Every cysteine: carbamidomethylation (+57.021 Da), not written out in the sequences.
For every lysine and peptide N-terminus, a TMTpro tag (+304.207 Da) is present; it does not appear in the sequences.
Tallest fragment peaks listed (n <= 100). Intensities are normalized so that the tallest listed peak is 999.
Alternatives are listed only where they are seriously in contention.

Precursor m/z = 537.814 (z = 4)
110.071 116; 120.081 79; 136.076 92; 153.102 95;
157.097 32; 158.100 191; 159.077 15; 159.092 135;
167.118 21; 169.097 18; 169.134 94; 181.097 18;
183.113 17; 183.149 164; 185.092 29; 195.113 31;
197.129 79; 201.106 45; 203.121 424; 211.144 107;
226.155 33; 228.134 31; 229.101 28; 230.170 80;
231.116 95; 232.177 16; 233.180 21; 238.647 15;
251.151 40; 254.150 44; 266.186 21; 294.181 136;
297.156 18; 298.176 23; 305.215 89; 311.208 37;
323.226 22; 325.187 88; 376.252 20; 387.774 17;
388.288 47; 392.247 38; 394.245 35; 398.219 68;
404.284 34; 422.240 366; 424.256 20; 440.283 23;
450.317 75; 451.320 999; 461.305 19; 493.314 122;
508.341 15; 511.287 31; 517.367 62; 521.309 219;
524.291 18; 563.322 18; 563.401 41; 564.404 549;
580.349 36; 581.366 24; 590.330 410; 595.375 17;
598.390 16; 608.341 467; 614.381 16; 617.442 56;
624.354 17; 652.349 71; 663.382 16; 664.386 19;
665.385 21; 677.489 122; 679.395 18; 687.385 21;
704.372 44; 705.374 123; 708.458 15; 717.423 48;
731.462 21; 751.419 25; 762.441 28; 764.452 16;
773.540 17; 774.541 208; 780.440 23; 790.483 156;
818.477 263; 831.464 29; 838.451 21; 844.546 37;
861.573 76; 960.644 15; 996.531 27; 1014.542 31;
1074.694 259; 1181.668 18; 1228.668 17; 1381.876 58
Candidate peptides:
1. ALELLHSCVQELK - probable
Calculated monoisotopic mass: 2147.2270 Da; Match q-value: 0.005; Order not fixed by the main ion series: L2-L4, H6-C8, V9-E11
Assigned peaks:
110.071  H immonium
305.215  whole tag
376.252  b_1
451.320  y_1
564.404  y_2
731.462  b_4
844.546  b_5
1228.668  b_8

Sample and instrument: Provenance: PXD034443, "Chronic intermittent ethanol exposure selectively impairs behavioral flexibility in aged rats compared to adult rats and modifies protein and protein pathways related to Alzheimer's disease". The biological source of the sample is Rattus norvegicus. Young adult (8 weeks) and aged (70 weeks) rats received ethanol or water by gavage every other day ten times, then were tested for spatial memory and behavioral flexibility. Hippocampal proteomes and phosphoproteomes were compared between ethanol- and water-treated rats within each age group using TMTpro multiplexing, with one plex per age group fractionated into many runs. Sample conditions: material: hippocampus; time: young adult (8 weeks old at start); tmt mix: ethanol gavage and water gavage rats; fraction: 11. The protease here was trypsin. Tandem mass spectra were obtained on Q Exactive HF.